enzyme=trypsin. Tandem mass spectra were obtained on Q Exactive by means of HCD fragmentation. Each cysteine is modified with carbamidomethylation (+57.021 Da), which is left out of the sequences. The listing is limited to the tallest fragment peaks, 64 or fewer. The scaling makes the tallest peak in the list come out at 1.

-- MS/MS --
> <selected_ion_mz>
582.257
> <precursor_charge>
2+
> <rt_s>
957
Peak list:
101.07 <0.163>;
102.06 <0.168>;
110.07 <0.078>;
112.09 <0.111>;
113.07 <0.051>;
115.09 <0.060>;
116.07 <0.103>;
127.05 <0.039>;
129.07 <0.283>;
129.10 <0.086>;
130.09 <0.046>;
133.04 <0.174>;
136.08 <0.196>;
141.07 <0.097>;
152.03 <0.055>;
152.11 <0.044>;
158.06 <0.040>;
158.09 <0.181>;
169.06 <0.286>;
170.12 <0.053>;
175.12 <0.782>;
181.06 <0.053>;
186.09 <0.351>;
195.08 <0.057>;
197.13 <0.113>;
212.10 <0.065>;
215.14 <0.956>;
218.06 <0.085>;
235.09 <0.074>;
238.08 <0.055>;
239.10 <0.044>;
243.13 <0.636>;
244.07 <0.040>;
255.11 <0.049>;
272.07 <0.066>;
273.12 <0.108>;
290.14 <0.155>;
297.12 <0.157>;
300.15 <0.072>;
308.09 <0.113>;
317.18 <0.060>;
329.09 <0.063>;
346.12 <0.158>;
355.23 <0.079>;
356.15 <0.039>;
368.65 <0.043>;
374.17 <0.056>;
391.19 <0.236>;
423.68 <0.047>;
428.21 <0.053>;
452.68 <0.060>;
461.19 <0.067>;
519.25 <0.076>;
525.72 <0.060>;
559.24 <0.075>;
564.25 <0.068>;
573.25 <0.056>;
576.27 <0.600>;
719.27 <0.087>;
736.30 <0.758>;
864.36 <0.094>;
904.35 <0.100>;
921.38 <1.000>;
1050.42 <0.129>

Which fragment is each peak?
- y1, 175.12
- y2, 290.14
- y3, 391.19
- y4, 519.25
- y5, 576.27
- y6, 736.30
- y6++, 368.65
- y7, 864.36
- y8, 921.38
- y8++, 461.19
- y9, 1050.42
- y9++, 525.72
- b2, 243.13
- b3, 300.15
- b4, 428.21
- y1-NH3, 158.09
- y2-NH3, 273.12
- y3-NH3, 374.17
- y5-NH3, 559.24
- y6-NH3, 719.27
- y7-H2O++, 423.68
- y8-NH3, 904.35
- y8-NH3++, 452.68
- a2, 215.14
- precursor-H2O++, 573.25
- internal-GQ, 186.09
- internal-CG, 218.06
- internal-GQC, 346.12
- Imm-Q, 101.07
- Imm-E, 102.06
- Imm-R-NH3, 112.09
- Imm-C(cam), 133.04

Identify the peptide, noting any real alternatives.
LEGQCGQTDR
Reliability: firm, 99%

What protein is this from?
Bm4095 (Bm1_17505, A0A1U7F3Q3), residues 134 to 143.

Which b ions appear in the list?
b2, b3 and b4.

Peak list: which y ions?
y1, y2, y3, y4, y5, y6, y7, y8 and y9.